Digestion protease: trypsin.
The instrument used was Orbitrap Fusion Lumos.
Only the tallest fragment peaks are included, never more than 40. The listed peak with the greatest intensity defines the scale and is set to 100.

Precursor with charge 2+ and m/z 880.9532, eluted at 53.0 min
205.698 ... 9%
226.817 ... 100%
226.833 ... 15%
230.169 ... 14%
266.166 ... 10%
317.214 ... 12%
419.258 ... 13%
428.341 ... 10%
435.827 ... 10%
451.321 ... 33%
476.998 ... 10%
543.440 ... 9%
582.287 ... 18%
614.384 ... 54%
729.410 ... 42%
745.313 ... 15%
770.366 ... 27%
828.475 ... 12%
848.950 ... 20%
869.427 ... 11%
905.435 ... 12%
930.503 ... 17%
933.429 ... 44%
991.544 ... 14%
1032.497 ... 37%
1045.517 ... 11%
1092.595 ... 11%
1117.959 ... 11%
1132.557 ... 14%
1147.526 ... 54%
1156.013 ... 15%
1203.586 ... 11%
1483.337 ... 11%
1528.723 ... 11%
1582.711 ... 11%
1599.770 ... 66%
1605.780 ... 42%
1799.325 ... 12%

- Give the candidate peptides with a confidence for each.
  [TMTpro]-NM[Dioxidation]STYVDYK[TMTpro], good

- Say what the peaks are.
  y1	451.321
y2	614.384
y3	729.410
y4	828.475
y5	991.544
y6	1092.595
b1	419.258
b2	582.287
b4	770.366
b5	933.429
b6	1032.497
b7	1147.526
a5	905.435

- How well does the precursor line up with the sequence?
  m/z (calc) = 880.9547; error = -1.7 ppm.

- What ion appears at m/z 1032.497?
  The peak at m/z 1032.497 is b6: the first 6 residues (NMSTYV), charge 1+.

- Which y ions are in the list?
  y1, y2, y3, y4, y5 and y6.